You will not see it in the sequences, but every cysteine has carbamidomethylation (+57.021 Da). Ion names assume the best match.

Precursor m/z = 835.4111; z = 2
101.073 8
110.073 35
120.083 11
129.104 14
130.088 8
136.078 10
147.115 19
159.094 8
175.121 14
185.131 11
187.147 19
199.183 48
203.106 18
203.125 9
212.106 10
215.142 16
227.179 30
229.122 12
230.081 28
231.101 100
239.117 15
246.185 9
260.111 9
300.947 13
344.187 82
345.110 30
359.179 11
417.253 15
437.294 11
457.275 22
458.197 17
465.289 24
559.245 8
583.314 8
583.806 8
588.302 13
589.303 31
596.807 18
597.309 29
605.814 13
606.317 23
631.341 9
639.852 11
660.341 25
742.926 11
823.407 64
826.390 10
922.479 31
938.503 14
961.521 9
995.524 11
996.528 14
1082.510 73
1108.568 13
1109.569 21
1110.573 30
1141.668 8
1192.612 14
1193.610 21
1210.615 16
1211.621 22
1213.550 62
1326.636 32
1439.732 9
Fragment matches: y1 +R = 175.121; y3 +IE = 417.253; y5 +GD = 589.303; y6 +A = 660.341; y7 +Y = 823.407; y8 +V = 922.479; y9 +C = 1082.510; y10 +M = 1213.550; y11 +L = 1326.636; y12 +I = 1439.732; b2 +TE = 231.101; b3 +I = 344.187; b4 +L = 457.275; a2 = 203.106; int IL-28 = 199.183; int IL = 227.179; int DI = 229.122; int CV = 260.111; imm Y = 136.078
Possible peptides:
1. TEILMCVYAGDIER (confidence 0.99)
Molecular formula: C71H116N18O24S2 | Precursor error: +13.5 ppm | Backbone bonds with an ion: 10 of 13 | Order not fixed by the main ion series: T1-E2, G10-D11, I12-E13

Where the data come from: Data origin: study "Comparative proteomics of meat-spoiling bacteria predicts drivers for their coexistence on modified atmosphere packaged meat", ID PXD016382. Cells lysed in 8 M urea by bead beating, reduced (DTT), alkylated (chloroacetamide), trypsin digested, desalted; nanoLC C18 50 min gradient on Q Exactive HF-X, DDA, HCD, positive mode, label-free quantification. Sample conditions: material: bacterial cells; medium: meat simulation medium; time: exponential growth phase. Proteolytic enzyme: trypsin. Instrument: Q Exactive HF-X; fragmentation: HCD.